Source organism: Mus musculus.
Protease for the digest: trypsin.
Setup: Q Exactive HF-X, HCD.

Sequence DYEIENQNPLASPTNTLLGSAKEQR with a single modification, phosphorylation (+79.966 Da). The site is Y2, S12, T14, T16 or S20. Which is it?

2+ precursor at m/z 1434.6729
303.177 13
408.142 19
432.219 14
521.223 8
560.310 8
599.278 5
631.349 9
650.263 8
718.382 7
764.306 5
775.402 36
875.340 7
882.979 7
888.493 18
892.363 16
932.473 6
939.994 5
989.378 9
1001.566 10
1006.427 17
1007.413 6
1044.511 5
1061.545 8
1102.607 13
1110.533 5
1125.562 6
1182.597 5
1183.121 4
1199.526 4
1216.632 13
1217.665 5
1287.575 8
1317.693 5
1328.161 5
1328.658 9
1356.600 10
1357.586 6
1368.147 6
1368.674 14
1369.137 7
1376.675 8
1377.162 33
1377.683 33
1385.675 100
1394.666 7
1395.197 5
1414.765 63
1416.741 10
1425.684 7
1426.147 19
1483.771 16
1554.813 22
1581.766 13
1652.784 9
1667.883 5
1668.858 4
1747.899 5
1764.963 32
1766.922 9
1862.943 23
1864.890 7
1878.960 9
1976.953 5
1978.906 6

The signal assigned to y12 at 1317.693 and y13 at 1414.765 is compatible with S12 and not with T14. ion(s): y10 at 1102.607, y12 at 1317.693 and y13 at 1414.765 | fits: S12 | does not fit: T16. Ion evidence (y7 at 775.402, y8 at 888.493 and y13 at 1414.765) fits S12, not S20. The modification is assigned to S12: DYEIENQNPLAS(ph)PTNTLLGSAKEQR.

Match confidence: secure, 98%
Explained peaks: [(303.177, "y2"), (408.142, "b3"), (432.219, "y3"), (521.223, "b4"), (560.310, "y4"), (631.349, "y5"), (650.263, "b5"), (718.382, "y6"), (764.306, "b6"), (775.402, "y7"), (875.340, "b7-NH3"), (882.979, "y17-H3PO4(2+)"), (888.493, "y8"), (892.363, "b7"), (939.994, "y18-H3PO4(2+)"), (989.378, "b8-NH3"), (1001.566, "y9"), (1006.427, "b8"), (1044.511, "y19-NH3(2+)"), (1102.607, "y10"), (1125.562, "y21-H3PO4(2+)"), (1199.526, "b10-NH3"), (1287.575, "b11"), (1317.693, "y12"), (1328.161, "y24-H3PO4(2+)"), (1328.658, "y24-H3PO4(2+)+i"), (1356.600, "b12-H3PO4"), (1368.147, "y24-H2O(2+)"), (1368.674, "y24-NH3(2+)"), (1377.162, "y24(2+)"), (1385.675, "prec-H3PO4(2+)"), (1414.765, "y13"), (1425.684, "prec-H2O(2+)"), (1426.147, "prec-NH3(2+)"), (1483.771, "y14-H3PO4"), (1554.813, "y15-H3PO4"), (1581.766, "y14"), (1652.784, "y15"), (1667.883, "y16-H3PO4"), (1747.899, "y16-H2O"), (1764.963, "y17-H3PO4"), (1862.943, "y17"), (1976.953, "y18")]